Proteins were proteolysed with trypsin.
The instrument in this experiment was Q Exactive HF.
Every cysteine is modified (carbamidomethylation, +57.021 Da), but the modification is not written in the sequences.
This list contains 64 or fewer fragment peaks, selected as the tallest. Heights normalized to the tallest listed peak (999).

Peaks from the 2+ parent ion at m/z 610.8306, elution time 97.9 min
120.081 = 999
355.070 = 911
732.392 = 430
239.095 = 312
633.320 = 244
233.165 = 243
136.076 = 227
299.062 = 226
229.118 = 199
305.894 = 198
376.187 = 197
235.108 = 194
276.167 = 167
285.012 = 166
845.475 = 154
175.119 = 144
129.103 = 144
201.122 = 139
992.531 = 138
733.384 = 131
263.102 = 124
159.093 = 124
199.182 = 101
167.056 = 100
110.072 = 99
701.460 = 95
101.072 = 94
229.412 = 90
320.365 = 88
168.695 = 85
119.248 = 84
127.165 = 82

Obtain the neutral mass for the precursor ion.
By the relation M = (m/z − 1.00728) × 2, M is 1219.647 Da.

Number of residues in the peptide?
Residue count: 10.

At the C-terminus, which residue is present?
Arginine, R.

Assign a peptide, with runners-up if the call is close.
{"LDFIVLN[+0.9840]ETR": "probable"}

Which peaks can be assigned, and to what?
immonium F (120.081), y1 (175.119), a2 (201.122), b2 (229.118), internal-DF-CO (235.108), internal-DF (263.102), y2 (276.167), b3 (376.187), y5 (633.320), y6 (732.392), y7 (845.475), y8 (992.531)

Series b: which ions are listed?
b2 and b3.

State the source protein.
Dipeptidyl peptidase 4 (Dpp4, P28843), residues 508 to 517.

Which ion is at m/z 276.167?
At m/z 276.167 the ion is y2, which denotes the last 2 residues (TR), charge 1+.